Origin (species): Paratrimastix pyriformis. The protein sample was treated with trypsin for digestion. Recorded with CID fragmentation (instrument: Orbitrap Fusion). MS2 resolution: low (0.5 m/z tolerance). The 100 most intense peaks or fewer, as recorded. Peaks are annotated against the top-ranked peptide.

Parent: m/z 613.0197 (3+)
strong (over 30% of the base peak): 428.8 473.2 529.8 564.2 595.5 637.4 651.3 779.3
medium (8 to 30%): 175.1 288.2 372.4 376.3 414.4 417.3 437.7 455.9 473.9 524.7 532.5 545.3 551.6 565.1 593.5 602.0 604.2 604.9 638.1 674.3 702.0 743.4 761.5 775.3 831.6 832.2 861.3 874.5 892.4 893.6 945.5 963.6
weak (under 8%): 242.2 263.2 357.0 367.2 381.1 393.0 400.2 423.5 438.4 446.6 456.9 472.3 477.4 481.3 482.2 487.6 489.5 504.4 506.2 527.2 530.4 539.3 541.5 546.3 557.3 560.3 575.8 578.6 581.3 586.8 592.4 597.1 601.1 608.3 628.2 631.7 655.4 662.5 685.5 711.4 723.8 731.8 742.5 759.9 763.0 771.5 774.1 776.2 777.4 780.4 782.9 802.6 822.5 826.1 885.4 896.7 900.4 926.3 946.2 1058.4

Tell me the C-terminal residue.
Arginine (R).

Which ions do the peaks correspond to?
175.1 is y1+, 288.2 is y2+, 414.4 is b2+, 417.3 is y3+, 437.7 is y7-H2O++ or b6++, 473.2 is b7++, 529.8 is b8++, 564.2 is y4+, 565.1 is y4+ iso1, 637.4 is b10++, 651.3 is y5+, 674.3 is b4+, 702.0 is b11-H2O++, 743.4 is b5-H2O+, 761.5 is b5+, 775.3 is b12++, 779.3 is y6+, 780.4 is y6+ iso1, 832.2 is b13++, 874.5 is b6+, 892.4 is y7+, 945.5 is b7+, 963.6 is y8+

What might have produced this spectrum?
[TMT6plex]-AIPYSIALQSFEIR - 99%

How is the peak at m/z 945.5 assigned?
Peak m/z 945.5 -> b7+: the first 7 residues (AIPYSIA), charge 1+.

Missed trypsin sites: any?
None were missed.

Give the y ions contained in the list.
y1, y2, y3, y4, y5, y6, y7 and y8.